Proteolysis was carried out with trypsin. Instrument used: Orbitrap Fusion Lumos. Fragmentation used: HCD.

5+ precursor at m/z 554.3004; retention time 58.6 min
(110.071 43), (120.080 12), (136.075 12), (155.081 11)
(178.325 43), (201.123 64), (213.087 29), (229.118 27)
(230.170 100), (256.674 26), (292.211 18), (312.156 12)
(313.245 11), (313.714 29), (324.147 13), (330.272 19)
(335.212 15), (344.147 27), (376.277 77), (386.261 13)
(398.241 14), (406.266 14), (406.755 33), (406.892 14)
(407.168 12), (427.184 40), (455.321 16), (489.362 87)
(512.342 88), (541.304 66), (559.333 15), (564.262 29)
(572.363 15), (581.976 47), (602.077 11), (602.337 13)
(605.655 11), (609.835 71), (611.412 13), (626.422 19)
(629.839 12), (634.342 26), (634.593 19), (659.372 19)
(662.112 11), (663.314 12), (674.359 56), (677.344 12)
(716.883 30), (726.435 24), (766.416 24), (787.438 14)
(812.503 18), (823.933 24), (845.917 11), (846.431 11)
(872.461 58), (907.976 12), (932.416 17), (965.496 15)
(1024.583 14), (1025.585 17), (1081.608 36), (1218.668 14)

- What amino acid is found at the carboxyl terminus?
  Lysine (K).

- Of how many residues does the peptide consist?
  The peptide is 21 residues long.

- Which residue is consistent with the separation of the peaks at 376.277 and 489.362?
  Gap 113.085: leucine or isoleucine (L/I), residue mass 113.084.

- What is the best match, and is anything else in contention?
  GPK[TMT6plex]VDINAPDVDVHGPDWHLK[TMT6plex] [highly likely]

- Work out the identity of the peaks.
  - immonium H, 110.071
- b2, 155.081
- int. DI-CO, 201.123
- int. PD, 213.087
- int. DI, 229.118
- cleaved tag, 230.170
- b3²⁺, 256.674
- int. PDV, 312.156
- y3²⁺, 313.714
- int. WH, 324.147
- y1, 376.277
- y4-NH3²⁺, 398.241
- y4²⁺, 406.755
- y8³⁺, 406.892
- int. HGPD, 407.168
- int. PDVD, 427.184
- int. PK[TMT6plex], 455.321
- y2, 489.362
- b3, 512.342
- y7²⁺, 541.304
- int. K[TMT6plex]VD, 572.363
- b15³⁺, 581.976
- y14³⁺, 605.655
- y8²⁺, 609.835
- b4, 611.412
- y3, 626.422
- y9²⁺, 659.372
- int. PDVDVH, 663.314
- y10²⁺, 716.883
- b5, 726.435
- y11²⁺, 766.416
- y4, 812.503
- y12²⁺, 823.933
- b15²⁺, 872.461
- y14²⁺, 907.976
- y7, 1081.608
- y8, 1218.668

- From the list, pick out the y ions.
  y1, y2, y3, y4, y7, y8, y9, y10, y11, y12 and y14.

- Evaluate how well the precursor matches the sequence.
  Calculation gives m/z 554.3045, hence an error of -7.3 ppm.

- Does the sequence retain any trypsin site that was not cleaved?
  The sequence shows 1: after K3.

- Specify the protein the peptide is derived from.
  Neuroblast differentiation-associated protein AHNAK (AHNAK, Q09666), residues 3581 to 3601.